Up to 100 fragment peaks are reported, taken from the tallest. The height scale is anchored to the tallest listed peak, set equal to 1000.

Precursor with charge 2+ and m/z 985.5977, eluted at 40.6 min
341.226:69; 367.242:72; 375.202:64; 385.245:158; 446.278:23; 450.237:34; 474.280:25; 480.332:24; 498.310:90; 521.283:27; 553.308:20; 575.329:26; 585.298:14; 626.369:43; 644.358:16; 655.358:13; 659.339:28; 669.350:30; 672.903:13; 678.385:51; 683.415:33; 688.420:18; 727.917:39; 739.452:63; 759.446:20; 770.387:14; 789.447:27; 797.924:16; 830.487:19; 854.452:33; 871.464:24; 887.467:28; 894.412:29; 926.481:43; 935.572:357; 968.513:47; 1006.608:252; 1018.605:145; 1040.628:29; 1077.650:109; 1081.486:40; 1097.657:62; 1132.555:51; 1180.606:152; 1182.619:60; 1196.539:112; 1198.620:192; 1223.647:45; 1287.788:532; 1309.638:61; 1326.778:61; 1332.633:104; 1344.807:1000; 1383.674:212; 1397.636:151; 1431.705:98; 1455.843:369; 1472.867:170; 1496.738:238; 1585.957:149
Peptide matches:
* SLLALQGPLAAPVLQHLTK (confidence 0.99)
Modified residues: none
Share of listed intensity explained: 60%
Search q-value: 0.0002
Neutral mass: 1969.181 Da
Fragment annotation: y4 498.31, y5 626.37, y6 739.45, y8 935.57, y9 1006.61, y10 1077.65, y12 1287.79, y13 1344.81, y13++ 672.90, y15 1585.96, b4 385.25, b7 683.42, b15 1472.87, y13-H2O 1326.78, b4-H2O 367.24, b11-NH3 1018.61, b15-NH3 1455.84, int. PVLQHL 688.42

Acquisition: Derived from Arabidopsis thaliana. Recorded for this sample: strain: Col-0; time: 2.5 weeks growth; medium: soil, 16 hour photoperiod. Digested with trypsin. The data come from Q Exactive.